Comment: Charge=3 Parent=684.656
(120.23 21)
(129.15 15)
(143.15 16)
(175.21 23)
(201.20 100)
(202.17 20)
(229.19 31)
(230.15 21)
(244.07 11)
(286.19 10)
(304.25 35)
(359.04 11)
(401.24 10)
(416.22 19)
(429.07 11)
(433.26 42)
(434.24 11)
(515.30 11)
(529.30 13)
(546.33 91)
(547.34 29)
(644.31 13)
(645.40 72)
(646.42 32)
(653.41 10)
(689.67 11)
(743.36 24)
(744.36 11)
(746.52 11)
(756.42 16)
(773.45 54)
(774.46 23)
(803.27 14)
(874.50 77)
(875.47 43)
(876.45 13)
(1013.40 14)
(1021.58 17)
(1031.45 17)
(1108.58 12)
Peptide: DLGDQDVSNSFTQVLEER
Confidence: very strong
Other contenders: none in contention
Modifications: none; Chemical formula: C85H134N24O35; Theoretical neutral mass: 2050.9443 Da; Intensity explained: 82%; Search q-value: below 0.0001; Observed mass: 2050.946 Da
Peak labels: 120.23 = imm F, 175.21 = y(1), 201.20 = a(2), 229.19 = b(2), 286.19 = b(3), 304.25 = y(2), 401.24 = b(4), 416.22 = y(3)-NH3, 433.26 = y(3), 434.24 = y(3) iso1, 529.30 = b(5), 546.33 = y(4), 547.34 = y(4) iso1, 644.31 = b(6), 645.40 = y(5), 646.42 = y(5) iso1, 743.36 = b(7), 744.36 = b(7) iso1, 756.42 = y(6)-NH3, 773.45 = y(6), 774.46 = y(6) iso1, 874.50 = y(7), 875.47 = y(7) iso1, 1021.58 = y(8), 1031.45 = b(10), 1108.58 = y(9)

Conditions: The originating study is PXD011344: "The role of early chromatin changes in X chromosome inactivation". Organism: Mus musculus. Recorded for this sample: strain: TX1072 female embryonic stem cell line or derived clone; material: embryonic stem cell nuclear extract; extract: anti-FLAG immunoprecipitation, on-bead digest. Proteins were proteolysed with trypsin. The spectra come from Orbitrap Fusion, and fragmentation was by HCD. Expect fragment mass errors of up to 0.5 m/z.